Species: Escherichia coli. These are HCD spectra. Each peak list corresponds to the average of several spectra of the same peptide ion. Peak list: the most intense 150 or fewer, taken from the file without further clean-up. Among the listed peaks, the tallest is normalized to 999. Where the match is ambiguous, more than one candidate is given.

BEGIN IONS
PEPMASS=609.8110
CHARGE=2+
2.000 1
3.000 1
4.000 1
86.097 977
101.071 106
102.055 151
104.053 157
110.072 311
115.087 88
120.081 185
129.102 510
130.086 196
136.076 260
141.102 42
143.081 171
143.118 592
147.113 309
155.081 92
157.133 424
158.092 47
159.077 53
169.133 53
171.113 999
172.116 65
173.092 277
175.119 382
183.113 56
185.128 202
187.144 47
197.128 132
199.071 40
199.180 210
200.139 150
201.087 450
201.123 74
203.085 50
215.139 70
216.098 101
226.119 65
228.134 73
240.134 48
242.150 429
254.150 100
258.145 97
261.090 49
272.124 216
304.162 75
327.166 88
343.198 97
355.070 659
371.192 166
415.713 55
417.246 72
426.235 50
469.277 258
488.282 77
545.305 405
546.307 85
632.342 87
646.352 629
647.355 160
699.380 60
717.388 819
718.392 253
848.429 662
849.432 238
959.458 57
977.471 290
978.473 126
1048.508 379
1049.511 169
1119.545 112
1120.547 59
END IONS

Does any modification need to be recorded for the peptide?
No, nothing to report.

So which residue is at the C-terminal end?
Arginine, written R.

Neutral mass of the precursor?
M = (m/z − 1.00728) × 2 = 1217.607 Da.

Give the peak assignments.
- immonium L/I, 86.097
- immonium E, 102.055
- immonium M, 104.053
- int AA-CO, 115.087
- int AA, 143.081
- a2, 143.118
- int AT-H2O, 155.081
- int AI-CO, 157.133
- y1-NH3, 158.092
- int TG, 159.077
- b2, 171.113
- b2 M+1, 172.116
- int AT, 173.092
- y1, 175.119
- int AI, 185.128
- int AE, 201.087
- int MA, 203.085
- b3, 242.150
- int EM, 261.090
- int AAE, 272.124
- y2, 304.162
- a4, 343.198
- b4, 371.192
- y8-H2O(2+), 415.713
- y3, 417.246
- y4, 488.282
- y5, 545.305
- y5 M+1, 546.307
- y6, 646.352
- y6 M+1, 647.355
- y7-H2O, 699.380
- y7, 717.388
- y7 M+1, 718.392
- y8, 848.429
- y8 M+1, 849.432
- y9-H2O, 959.458
- y9, 977.471
- y9 M+1, 978.473
- y10, 1048.508
- y10 M+1, 1049.511
- y11, 1119.545
- y11 M+1, 1120.547

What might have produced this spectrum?
VAAEMATGAIER (confidence 0.99)